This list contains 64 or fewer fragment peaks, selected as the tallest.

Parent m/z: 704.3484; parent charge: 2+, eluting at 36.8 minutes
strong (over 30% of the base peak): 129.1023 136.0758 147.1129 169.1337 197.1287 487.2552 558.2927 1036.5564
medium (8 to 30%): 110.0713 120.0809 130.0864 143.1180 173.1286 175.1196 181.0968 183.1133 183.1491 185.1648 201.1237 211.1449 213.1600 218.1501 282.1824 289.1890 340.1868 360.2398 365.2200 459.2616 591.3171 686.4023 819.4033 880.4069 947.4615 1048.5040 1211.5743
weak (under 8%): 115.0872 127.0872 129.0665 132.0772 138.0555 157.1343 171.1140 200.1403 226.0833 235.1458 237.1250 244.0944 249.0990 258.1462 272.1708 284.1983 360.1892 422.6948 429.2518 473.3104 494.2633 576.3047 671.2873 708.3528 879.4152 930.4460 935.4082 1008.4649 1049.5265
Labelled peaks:
147.1129 y1 +K
218.1501 y2 +A
289.1890 y3 +A
473.3104 y5 +LA
819.4033 y8 +DC(cam)A
947.4615 y9 +Q
1048.5040 y10 +T
1211.5743 y11 +Y
197.1287 b2 +PV
360.1892 b3 +Y
129.1023 y1-18
130.0864 y1-17
200.1403 y2-18
201.1237 y2-17
169.1337 a2
136.0758 imm Y
Likeliest peptide: PVYTQDC(cam)ALAAAK
P(correct): 0.99
Formula: C61H98N16O20S
Bonds covered: 8 of 12
From protein: Alanine--tRNA ligase (AARS, G1SW24)
Protein positions: 650-662
Taxon: Oryctolagus cuniculus
Residues whose order the peaks leave open: P1-V2, D6-A8, L9-A10

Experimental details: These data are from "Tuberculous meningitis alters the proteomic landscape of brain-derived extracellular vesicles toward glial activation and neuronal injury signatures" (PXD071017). The sample was prepared from Oryctolagus cuniculus. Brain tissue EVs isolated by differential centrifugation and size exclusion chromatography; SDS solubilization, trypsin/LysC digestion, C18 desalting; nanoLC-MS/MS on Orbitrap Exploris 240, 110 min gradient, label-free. Recorded for this sample: material: brain-derived extracellular vesicles. The peptides come from proteins digested with trypsin. The instrument was Orbitrap Exploris 240.